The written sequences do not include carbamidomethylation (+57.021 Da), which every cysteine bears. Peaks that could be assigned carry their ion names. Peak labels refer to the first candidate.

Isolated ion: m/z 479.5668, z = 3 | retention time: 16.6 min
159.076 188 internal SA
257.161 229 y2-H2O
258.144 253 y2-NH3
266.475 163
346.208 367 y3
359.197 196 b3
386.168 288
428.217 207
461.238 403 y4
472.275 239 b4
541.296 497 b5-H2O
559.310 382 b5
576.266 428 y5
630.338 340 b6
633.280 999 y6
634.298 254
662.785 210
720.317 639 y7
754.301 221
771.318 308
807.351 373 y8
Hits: {"KTEISASSGDDAQK": "99%"}
Modified residues: none; Molecular formula: C57H97N17O26; Theoretical neutral mass: 1435.6791 Da; Precursor error: -0.3 ppm; Intensity explained: 77%; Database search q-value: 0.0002; Taxon: Ramazzottius varieornatus; Residues whose order the peaks leave open: K1-E3, A12-K14

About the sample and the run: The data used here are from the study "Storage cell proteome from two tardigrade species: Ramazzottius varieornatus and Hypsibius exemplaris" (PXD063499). Organisms in this study: Ramazzottius varieornatus and Hypsibius exemplaris. Two tardigrade species with different desiccation tolerance were compared by proteomics of their isolated storage cells, aiming to identify protein differences that could explain the tolerance disparity. Storage cells were isolated from starved adult animals of each species. The sample: material: storage cells; treatment: starved 48 h. Enzyme: trypsin. Peptides were fragmented with HCD and the spectra were recorded on Orbitrap Exploris 480.